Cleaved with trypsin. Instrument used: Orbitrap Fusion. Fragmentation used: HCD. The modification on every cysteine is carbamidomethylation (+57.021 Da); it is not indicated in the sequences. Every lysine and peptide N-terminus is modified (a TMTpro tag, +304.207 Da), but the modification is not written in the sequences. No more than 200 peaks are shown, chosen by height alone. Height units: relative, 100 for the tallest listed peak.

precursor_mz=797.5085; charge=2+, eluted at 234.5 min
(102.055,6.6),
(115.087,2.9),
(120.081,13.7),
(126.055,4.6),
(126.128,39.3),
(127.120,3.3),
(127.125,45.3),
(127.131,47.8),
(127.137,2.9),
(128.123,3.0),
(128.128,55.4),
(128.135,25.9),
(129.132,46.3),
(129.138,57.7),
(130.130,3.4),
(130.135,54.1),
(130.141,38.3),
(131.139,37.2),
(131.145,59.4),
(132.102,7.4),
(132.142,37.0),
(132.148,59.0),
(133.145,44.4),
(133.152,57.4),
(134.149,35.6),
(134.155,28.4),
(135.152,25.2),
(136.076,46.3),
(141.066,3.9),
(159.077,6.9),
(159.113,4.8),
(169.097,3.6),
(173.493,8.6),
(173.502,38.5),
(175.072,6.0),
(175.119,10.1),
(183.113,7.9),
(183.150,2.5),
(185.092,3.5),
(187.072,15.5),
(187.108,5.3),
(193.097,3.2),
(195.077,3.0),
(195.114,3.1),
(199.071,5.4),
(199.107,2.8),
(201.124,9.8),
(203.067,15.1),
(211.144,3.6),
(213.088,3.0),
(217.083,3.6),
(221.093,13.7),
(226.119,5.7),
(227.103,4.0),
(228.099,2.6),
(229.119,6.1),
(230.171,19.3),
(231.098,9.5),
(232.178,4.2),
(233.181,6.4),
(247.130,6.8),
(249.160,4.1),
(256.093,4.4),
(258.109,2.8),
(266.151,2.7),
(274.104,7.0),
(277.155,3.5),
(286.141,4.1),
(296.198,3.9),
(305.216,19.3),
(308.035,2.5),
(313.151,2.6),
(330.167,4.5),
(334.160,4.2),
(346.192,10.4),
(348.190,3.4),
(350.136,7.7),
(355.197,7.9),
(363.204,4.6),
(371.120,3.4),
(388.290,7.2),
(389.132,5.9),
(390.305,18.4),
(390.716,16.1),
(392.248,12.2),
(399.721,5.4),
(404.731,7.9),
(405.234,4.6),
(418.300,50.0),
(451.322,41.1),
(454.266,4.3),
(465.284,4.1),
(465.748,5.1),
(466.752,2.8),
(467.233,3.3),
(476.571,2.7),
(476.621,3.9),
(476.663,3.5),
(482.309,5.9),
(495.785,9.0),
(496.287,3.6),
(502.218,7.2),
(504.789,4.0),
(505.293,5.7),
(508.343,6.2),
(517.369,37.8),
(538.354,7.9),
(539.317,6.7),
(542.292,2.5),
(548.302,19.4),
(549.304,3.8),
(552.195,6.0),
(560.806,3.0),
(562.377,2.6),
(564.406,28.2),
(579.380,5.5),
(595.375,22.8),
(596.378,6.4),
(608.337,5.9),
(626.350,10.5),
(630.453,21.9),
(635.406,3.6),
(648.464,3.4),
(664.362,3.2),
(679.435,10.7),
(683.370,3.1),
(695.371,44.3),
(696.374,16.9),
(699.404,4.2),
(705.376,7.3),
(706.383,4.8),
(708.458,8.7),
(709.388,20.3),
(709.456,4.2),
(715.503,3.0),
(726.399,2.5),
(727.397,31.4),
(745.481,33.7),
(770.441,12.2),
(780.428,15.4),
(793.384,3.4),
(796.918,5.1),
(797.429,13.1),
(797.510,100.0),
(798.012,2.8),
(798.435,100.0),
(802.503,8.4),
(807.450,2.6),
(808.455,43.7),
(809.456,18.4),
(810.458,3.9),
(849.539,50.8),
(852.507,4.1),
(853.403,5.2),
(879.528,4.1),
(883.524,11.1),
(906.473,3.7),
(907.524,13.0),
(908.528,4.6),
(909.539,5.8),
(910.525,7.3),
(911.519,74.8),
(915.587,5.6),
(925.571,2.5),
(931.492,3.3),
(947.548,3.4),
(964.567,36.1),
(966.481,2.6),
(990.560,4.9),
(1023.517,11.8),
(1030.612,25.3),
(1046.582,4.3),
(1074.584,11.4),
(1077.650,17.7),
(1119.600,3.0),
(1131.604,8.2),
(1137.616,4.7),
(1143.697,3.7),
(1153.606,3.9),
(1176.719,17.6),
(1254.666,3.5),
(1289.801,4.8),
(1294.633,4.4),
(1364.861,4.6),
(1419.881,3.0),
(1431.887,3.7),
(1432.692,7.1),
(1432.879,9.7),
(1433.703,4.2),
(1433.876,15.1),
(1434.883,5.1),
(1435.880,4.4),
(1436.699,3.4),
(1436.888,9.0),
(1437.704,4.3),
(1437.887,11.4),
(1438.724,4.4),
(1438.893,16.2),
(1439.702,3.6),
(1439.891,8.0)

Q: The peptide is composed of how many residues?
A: The peptide has 9 residues.

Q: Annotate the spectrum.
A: y1 +K 451.32; y2 +L 564.41; y3 +D 679.44; y5 +GI 849.54; y6 +N(deam) 964.57; y7 +L 1077.65; y8 +V 1176.72; b1 +I 418.30; b2 +V 517.37; b3 +L 630.45; b4 +N(deam) 745.48; b5 +G 802.50; b6 +I 915.59; b7 +D 1030.61; b8 +L 1143.70; y6-NH3 947.55; a1 390.31; parent++ 797.51; LN(deam)G internal 286.14; intact tag 305.22; reporter ion 126.13; reporter ion 127.12; reporter ion 127.13; reporter ion 127.13; reporter ion 127.14; reporter ion 128.12; reporter ion 128.13; reporter ion 128.14; reporter ion 129.13; reporter ion 129.14; reporter ion 130.13; reporter ion 130.14; reporter ion 130.14; reporter ion 131.14; reporter ion 131.15; reporter ion 132.14; reporter ion 132.15; reporter ion 133.15; reporter ion 133.15; reporter ion 134.15; reporter ion 134.16; reporter ion 135.15; parent++ isotope 798.01

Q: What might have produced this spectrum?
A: IVLN(deam)GIDLK
Posterior probability: 99%

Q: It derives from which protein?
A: UDP-N-acetylglucosamine--peptide N-acetylglucosaminyltransferase 110 kDa subunit (Ogt, Q8CGY8), residues 734 to 742.